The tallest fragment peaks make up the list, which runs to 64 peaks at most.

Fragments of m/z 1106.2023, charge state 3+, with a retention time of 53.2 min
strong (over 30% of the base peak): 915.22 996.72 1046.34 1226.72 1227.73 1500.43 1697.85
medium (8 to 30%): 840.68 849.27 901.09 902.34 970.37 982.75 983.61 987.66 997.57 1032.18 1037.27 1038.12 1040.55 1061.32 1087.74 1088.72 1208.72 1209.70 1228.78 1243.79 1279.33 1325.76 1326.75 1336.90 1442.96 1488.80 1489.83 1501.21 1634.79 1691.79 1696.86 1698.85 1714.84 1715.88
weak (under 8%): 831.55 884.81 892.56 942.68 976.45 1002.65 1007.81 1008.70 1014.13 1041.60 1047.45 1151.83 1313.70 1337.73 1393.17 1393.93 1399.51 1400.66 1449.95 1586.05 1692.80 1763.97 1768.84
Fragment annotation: b18^2+ at 1046.34, y12 at 1226.72, b17^2+ at 996.72, b27^2+ at 1500.43, y12 M+1 at 1227.73, b16^2+ at 915.22, b24^2+ at 1336.90, y13 at 1325.76, y25^3+ at 901.09, y14 at 1488.80, b15 at 1691.79, b8 at 1040.55, y14 M+1 at 1489.83, b26^2+ at 1442.96, b22^2+ at 1243.79, y12-NH3 at 1209.70, y13 M+1 at 1326.75, b17-H2O^2+ at 987.66, b23^2+ at 1279.33, y9 at 902.34, b14 at 1634.79, b15 M+1 at 1692.80, b29^2+ at 1586.05, y8 at 831.55, b25^2+ at 1393.17, b20^2+ at 1151.83, y19^2+ at 1002.65, y27^2+ at 1449.95, b11 at 1313.70, b8 M+1 at 1041.60
Rank 1: FRDTPFYISGESYAGHYVPNLAADIVDGNK (near certain)
Mods: none | Error: +0.4 ppm | Bonds covered: 18 of 29 | From protein: Carboxypeptidase (CHLRE_09g414800v5, A0A2K3DFV8) | Location: 220-249 | Organism: Chlamydomonas reinhardtii | Measured neutral mass: 3315.585 Da

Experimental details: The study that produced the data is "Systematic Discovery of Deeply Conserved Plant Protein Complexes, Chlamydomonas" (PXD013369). This one is from Chlamydomonas reinhardtii. The digesting enzyme was trypsin. For these spectra the fragmentation method was CID. Low-resolution MS/MS; allow 0.5 m/z on fragment masses.